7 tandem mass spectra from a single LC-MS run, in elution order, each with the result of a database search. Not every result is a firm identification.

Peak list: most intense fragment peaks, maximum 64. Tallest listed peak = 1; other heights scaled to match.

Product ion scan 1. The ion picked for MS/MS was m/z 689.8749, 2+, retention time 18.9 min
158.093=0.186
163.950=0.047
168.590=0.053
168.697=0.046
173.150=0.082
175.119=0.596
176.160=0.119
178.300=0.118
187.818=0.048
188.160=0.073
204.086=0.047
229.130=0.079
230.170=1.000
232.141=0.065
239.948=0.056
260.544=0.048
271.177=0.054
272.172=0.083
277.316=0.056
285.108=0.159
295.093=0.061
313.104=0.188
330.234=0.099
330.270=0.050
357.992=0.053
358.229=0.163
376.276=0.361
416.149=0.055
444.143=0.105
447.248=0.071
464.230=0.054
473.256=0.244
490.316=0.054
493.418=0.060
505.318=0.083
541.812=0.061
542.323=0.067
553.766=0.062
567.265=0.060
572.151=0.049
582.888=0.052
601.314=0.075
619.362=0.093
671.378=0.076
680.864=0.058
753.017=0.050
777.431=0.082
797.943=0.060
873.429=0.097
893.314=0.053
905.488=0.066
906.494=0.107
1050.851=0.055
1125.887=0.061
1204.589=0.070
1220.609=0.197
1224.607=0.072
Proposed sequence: [+229.1629]-QDQSANEK[+229.1629] via the M+1 peak, probability 99%
Calculated monoisotopic mass: 1376.7302 Da; Protein match: Gamma-aminobutyric acid receptor subunit beta-1 (Gabrb1, P50571); Residues: 344-351
Annotation:
intact tag: 230.17
a_1: 330.23
b_1: 358.23
y_1: 376.28
b_2: 473.26
y_2: 505.32
b_3: 601.31
y_3: 619.36
p-NH3++: 680.86
y_5: 777.43
b_6: 873.43
y_6: 905.49
y_6 isotope: 906.49

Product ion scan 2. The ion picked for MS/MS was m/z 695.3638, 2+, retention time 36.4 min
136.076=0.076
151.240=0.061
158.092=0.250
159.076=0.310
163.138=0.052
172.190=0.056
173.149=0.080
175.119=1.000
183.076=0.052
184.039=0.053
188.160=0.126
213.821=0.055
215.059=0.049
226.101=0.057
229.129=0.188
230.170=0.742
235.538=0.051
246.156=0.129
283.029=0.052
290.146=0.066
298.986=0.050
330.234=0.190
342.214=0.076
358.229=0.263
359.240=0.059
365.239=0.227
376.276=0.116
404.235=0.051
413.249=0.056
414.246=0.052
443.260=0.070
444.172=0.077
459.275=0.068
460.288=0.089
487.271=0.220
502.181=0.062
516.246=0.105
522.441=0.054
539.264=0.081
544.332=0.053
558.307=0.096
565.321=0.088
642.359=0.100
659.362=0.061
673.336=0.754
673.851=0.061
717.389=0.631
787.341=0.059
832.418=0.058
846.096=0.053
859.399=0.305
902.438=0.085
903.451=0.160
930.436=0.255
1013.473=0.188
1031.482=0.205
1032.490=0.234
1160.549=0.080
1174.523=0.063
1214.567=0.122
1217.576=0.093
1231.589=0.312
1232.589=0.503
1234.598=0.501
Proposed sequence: [+229.1629]-QEADE[+57.0215]ATLAR, probability 90%
Calculated monoisotopic mass: 1388.7099 Da; Protein match: Glial fibrillary acidic protein (Gfap, P03995); Residues: 171-180
Annotation:
y_1-NH3: 158.09
y_1: 175.12
y_2-NH3: 229.13
intact tag: 230.17
y_2: 246.16
a_1: 330.23
y_3-NH3: 342.21
b_1: 358.23
y_3: 359.24
y_4-NH3: 443.26
int(ADE[+57.0215]A): 444.17
a_2: 459.28
y_4: 460.29
b_2: 487.27
int(EADE[+57.0215]): 502.18
b_3: 558.31
b_4: 673.34
y_6: 717.39
y_7: 832.42
b_5: 859.40
a_6: 902.44
y_8: 903.45
b_6: 930.44
b_7-H2O: 1013.47
b_7: 1031.48
y_9: 1032.49

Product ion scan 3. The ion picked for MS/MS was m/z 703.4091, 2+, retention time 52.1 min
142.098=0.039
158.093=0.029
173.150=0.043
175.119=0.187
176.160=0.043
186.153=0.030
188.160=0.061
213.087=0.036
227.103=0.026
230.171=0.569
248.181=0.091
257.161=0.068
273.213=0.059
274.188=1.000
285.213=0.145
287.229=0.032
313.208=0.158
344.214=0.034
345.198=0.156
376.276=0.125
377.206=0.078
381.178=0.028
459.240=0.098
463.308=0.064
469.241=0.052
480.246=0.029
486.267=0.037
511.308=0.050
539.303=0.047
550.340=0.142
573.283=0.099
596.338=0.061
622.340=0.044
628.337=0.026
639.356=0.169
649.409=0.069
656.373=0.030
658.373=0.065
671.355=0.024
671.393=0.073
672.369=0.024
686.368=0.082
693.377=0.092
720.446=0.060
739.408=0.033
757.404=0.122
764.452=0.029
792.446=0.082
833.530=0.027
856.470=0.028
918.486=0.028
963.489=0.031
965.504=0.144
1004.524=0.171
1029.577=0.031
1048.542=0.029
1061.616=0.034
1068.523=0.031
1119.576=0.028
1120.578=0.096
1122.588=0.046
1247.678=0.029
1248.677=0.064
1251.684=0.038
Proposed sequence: [+229.1629]-N[+0.9840]NNLAVSSK[+229.1629], probability 98%
Calculated monoisotopic mass: 1404.7978 Da; Protein match: V-type proton ATPase subunit C 1 (Atp6v1c1, Q9Z1G3); Residues: 29-37
Annotation:
intact tag: 230.17
b_1: 345.20
y_1: 376.28
b_2: 459.24
y_2: 463.31
y_3: 550.34
b_3: 573.28
y_4: 649.41
a_4: 658.37
b_4: 686.37
y_5: 720.45
b_5: 757.40
y_6: 833.53
b_6: 856.47
y_8: 1061.62

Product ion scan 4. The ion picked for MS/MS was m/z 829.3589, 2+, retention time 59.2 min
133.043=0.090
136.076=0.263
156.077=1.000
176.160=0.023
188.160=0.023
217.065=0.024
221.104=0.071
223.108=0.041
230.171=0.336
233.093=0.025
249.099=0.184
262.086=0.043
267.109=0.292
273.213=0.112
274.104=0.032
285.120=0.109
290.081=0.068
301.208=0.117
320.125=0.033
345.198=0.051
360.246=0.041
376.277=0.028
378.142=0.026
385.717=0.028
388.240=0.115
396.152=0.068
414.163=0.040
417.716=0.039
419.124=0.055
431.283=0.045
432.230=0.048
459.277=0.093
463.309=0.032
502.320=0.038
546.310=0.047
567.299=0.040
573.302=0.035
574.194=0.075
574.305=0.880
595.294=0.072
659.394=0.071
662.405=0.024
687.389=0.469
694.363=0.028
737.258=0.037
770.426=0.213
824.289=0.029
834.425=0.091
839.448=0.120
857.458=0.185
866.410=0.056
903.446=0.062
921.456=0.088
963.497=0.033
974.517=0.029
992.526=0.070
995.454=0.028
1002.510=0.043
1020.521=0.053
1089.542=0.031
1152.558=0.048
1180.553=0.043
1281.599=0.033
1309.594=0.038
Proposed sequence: [+229.1629]-ASADLM[+15.9949]SYC[+57.0215]EEH, probability 99%
Calculated monoisotopic mass: 1656.6963 Da; Protein match: Guanine nucleotide-binding protein G(I)/G(S)/G(O) subunit gamma-12 (Gng12, Q9DAS9); Residues: 35-46
Annotation:
Imm-C(cam): 133.04
Imm-Y: 136.08
y_1: 156.08
intact tag: 230.17
int(C[+57.0215]E-CO): 262.09
y_2-H2O: 267.11
a_1: 273.21
int(SAD): 274.10
y_2: 285.12
int(C[+57.0215]E): 290.08
b_1: 301.21
a_2: 360.25
b_2: 388.24
y_3-H2O: 396.15
y_3: 414.16
int(C[+57.0215]EE): 419.12
a_3: 431.28
b_3: 459.28
a_4: 546.31
y_4: 574.19
b_4: 574.31
a_5: 659.39
b_5: 687.39
y_5: 737.26
b_6-CH4SO: 770.43
y_6: 824.29
b_6: 834.43
b_7-CH4SO: 857.46
b_7-H2O: 903.45
b_7: 921.46
b_8-CH4SO: 1020.52
b_9-CH4SO: 1180.55
b_10-CH4SO: 1309.59

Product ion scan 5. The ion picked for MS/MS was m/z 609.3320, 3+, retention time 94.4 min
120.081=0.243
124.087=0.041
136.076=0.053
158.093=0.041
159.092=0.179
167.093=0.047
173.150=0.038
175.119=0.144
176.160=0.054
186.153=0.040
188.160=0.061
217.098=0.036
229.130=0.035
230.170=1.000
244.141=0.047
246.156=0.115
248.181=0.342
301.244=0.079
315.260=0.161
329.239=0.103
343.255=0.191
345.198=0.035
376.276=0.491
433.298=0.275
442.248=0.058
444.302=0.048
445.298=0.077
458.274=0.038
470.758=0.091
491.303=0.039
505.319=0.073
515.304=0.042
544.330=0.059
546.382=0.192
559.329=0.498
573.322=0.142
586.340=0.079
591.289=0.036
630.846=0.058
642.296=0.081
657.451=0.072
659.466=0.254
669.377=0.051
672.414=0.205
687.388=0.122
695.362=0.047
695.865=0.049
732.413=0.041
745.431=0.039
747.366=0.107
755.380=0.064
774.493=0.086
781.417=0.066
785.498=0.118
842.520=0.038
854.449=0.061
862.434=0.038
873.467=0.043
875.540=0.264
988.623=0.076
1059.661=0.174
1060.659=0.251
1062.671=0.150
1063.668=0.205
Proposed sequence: [+229.1629]-DLGATWVVLGH[+57.0215]SER, probability 35%
Annotation:
y_1-NH3: 158.09
Imm-W: 159.09
y_1: 175.12
intact tag: 230.17
b_1: 345.20
b_3: 515.30
b_4: 586.34
y_5: 642.30
b_5-H2O: 669.38
b_5: 687.39
y_6: 755.38
y_7: 854.45
b_6: 873.47

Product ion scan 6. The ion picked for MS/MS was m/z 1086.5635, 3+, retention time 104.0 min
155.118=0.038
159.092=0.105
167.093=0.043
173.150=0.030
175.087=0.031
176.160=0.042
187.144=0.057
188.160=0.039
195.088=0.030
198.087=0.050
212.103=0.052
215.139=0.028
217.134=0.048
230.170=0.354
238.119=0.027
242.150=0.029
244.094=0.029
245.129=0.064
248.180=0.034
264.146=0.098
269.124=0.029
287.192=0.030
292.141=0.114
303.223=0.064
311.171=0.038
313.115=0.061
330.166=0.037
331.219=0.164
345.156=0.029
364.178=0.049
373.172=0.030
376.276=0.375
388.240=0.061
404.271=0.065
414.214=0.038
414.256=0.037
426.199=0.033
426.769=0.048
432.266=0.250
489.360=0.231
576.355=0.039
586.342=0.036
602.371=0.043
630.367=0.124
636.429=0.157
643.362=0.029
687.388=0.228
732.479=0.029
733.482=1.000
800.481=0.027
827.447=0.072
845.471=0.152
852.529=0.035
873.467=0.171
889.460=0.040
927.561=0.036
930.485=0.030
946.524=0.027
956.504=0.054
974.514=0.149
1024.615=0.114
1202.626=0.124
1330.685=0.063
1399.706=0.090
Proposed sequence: none found

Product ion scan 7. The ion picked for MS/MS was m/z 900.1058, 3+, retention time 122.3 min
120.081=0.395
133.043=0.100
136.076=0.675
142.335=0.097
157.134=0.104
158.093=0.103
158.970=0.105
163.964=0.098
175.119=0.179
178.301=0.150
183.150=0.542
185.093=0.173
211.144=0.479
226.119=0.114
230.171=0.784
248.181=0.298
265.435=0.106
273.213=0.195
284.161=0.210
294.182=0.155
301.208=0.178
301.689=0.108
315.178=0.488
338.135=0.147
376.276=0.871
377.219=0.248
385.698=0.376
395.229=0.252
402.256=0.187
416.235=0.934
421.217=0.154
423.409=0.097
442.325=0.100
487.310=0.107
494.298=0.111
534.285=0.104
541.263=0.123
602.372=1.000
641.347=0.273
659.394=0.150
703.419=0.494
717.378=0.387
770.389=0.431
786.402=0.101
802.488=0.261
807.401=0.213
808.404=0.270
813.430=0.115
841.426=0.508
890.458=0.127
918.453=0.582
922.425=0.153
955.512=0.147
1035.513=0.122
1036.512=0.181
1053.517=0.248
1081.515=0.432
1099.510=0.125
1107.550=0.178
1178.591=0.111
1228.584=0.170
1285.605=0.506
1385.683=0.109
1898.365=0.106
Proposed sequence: [+229.1629]-ADPQEAINC[+57.0215]LNAAIDIYTDM[+15.9949]GR via the M+2 peak, probability 90%
Calculated monoisotopic mass: 2695.2785 Da; Protein match: Beta-soluble NSF attachment protein (Napb, P28663); Residues: 95-116
Annotation:
Imm-C(cam): 133.04
Imm-Y: 136.08
y_1-NH3: 158.09
y_1: 175.12
intact tag: 230.17
a_1: 273.21
b_1: 301.21
y_3-CH4SO: 315.18
b_2: 416.24
b_4: 641.35
b_5: 770.39
y_7-CH4SO: 807.40
y_7-CH4SO isotope: 808.40
a_6: 813.43
b_6: 841.43
y_8-CH4SO: 922.43
y_9-CH4SO: 1035.51
y_9-CH4SO isotope: 1036.51
y_9: 1099.51
b_9: 1228.58

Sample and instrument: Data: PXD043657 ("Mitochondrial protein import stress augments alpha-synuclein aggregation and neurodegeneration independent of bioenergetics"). Sample source (organism): Mus musculus. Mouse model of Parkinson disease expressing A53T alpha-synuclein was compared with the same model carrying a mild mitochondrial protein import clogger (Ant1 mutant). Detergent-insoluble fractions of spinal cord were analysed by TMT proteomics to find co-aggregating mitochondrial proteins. Enzyme: trypsin. The instrument in this experiment was Orbitrap Fusion Lumos.